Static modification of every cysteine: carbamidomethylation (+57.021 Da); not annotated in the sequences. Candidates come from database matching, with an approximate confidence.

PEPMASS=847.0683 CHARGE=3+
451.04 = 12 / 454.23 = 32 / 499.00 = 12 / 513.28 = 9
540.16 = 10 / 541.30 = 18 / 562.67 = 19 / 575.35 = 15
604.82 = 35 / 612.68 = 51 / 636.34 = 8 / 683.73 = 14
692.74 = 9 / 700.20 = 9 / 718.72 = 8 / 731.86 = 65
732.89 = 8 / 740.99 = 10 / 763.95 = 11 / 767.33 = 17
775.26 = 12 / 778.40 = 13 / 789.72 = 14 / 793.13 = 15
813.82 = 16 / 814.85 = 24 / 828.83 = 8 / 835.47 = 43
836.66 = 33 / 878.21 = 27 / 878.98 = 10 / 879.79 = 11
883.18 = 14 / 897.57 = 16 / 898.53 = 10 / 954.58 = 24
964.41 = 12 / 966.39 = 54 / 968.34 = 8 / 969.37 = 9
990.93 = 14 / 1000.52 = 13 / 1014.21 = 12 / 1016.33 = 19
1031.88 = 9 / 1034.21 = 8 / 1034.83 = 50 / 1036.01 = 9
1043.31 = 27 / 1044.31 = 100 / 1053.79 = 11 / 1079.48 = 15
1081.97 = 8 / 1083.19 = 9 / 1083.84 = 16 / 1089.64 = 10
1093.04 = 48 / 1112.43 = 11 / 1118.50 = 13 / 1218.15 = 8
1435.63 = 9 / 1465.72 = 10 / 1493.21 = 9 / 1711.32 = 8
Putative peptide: AGILVSPM[+15.9949]QSTETPLDFDDMEVK (prob. 70%); AGILVSPMQSTETPLDFDDM[+15.9949]EVK (prob. 20%)
Fragment ions for the first candidate:
454.23  b5
513.28  a6
541.30  b6
604.82  y10^2
767.33  b8-18
813.82  y14^2
828.83  b16^2
878.21  y15^2
883.18  y7
1000.52  b10
1043.31  y18^2
1083.19  b20^2
1093.04  y19^2

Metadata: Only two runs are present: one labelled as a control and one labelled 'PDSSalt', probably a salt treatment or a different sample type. Proteins were cut into peptides with trypsin. These are CID spectra. Fragment m/z values are accurate only to about 0.5.